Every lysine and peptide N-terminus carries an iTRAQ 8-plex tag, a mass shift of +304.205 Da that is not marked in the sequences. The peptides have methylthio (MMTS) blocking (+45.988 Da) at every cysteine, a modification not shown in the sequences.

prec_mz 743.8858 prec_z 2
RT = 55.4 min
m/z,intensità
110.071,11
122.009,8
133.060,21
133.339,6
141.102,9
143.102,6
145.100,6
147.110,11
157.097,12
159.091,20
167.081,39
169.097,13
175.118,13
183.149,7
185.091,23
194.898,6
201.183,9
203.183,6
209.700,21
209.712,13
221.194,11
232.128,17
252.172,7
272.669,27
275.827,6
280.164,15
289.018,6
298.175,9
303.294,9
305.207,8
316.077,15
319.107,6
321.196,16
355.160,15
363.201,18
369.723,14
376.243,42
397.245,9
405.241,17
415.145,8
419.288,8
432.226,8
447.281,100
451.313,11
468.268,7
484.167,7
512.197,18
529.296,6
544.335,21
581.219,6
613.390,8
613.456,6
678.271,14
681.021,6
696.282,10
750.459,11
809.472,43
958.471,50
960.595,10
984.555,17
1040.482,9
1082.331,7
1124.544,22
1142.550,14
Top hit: AAPPPACPSIVN
Confidence in the match: 99%
Precursor error: -3.8 ppm | Precursor neutral mass: 1485.757 Da | Termini: one end was not made by the enzyme
Labelled peaks:
m/z 133.060: y1
m/z 232.128: y2
m/z 280.164: internal-PSI-H2O
m/z 298.175: internal-PSI
m/z 363.201: internal-APPP
m/z 376.243: b1
m/z 415.145: internal-PPAC
m/z 419.288: a2
m/z 447.281: b2
m/z 512.197: internal-PPPAC
m/z 529.296: y5
m/z 544.335: b3
m/z 809.472: b6
m/z 958.471: b7
m/z 1040.482: y10
m/z 1124.544: b9-H2O
m/z 1142.550: b9

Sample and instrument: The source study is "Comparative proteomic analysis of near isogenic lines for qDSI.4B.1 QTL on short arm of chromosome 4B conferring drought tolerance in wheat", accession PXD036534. The sample under study is from Triticum aestivum. The sample: strain: near-isogenic line pair qDSI.4B.1-8; material: flag leaf; time: 7 days after anthesis; fraction: 8. Protein digestion was performed with trypsin. The instrument in this experiment was Q Exactive HF.